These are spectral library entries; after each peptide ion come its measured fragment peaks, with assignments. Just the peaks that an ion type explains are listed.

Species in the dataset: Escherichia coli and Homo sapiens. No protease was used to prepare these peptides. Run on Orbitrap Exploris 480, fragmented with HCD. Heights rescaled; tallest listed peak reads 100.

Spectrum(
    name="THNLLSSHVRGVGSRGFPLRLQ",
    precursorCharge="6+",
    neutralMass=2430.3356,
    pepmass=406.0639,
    ms2=[(110.0714, 32, "imm. H"), (120.0810, 37, "imm. F"), (130.0503, 9, "y1-NH3"), (147.0766, 23, "y1"), (221.1034, 10, "b2-H2O"), (239.1141, 78, "b2"), (335.1457, 17, "b3-H2O"), (353.1572, 61, "b3"), (399.2329, 11, "y3-NH3"), (416.2605, 13, "y3"), (438.2477, 15, "a4"), (448.2318, 13, "b4-H2O"), (466.2407, 51, "b4"), (481.6173, 10, "y13+++"), (514.6395, 48, "y14+++"), (529.3438, 7, "y4"), (560.3258, 67, "y15+++"), (565.8228, 9, "y10++"), (579.3278, 6, "b5"), (589.3362, 64, "y16+++"), (618.3470, 100, "y17+++"), (626.3984, 15, "y5"), (643.8732, 7, "y12++")]
)
Confidence: 0.99

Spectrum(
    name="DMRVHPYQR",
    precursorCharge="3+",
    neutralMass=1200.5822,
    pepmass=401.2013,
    ms2=[(110.0714, 54, "imm. H"), (112.0869, 6, "imm. R-NH3"), (136.0756, 24, "imm. Y"), (157.1094, 9, "y1-H2O"), (175.1193, 22, "y1"), (209.1391, 4, "internal VH-CO"), (219.0800, 4, "a2"), (233.1282, 13, "internal PY-CO"), (237.1352, 4, "internal VH"), (261.1244, 5, "internal PY"), (282.1506, 100, "y4++"), (286.1495, 4, "y2-NH3"), (303.1778, 25, "y2"), (320.1557, 12, "b5++"), (362.8590, 22, "y8+++"), (403.1753, 17, "b3"), (466.2414, 58, "y3"), (469.7532, 12, "y7-NH3++"), (474.2474, 9, "a4"), (478.2657, 3, "y7++"), (502.2442, 17, "b4"), (524.2767, 18, "internal MRVH"), (563.2935, 79, "y4"), (611.3080, 19, "a5"), (639.3029, 59, "b5")]
)
Confidence: 0.99